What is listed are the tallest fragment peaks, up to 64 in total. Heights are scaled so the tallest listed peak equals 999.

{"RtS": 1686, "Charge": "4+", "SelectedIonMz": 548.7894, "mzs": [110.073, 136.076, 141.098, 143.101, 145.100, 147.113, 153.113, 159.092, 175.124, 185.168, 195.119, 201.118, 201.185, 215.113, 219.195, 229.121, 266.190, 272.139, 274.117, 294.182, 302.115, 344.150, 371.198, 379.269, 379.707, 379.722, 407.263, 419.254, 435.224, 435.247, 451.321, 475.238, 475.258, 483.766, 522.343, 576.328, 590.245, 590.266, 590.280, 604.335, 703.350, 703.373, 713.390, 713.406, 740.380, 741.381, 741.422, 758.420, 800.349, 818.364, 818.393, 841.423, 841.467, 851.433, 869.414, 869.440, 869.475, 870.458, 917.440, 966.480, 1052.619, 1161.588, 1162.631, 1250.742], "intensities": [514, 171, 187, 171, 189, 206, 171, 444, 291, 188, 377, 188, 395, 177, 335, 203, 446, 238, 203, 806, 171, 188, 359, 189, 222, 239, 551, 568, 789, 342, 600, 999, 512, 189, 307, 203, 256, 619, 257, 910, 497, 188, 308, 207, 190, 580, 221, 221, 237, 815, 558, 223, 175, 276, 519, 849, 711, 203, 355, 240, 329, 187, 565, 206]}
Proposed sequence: (+304.21)-NANHQPPVLVDLDWNR - 99%
Modified residues: an iTRAQ 8-plex tag on the N-terminus; Error: -7.1 ppm; Intensity explained: 48%; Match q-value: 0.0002; Precursor neutral mass: 2191.128 Da
Peak identities: 110.073 immonium H, 159.092 immonium W, 272.139 y2-NH3, 274.117 internal-DW-CO, 294.182 internal-PPV, 302.115 internal-DW, 371.198 b4 2+, 407.263 internal-PPVL, 419.254 b1, 435.224 b5 2+, 475.238 y3, 483.766 b6 2+, 590.266 y4, 604.335 b3, 703.350 y5, 741.381 b4, 818.393 y6, 851.433 b5-H2O, 869.440 b5, 917.440 y7, 1162.631 b8

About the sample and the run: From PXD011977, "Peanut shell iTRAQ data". The specimen is from Arachis hypogaea. Experimental condition: run type: fraction series; material: shell; extract: high-pH reversed-phase peptide fraction; itraq channels: mixed treatment conditions. Protein digestion was performed with trypsin. Instrument of acquisition: TripleTOF 5600.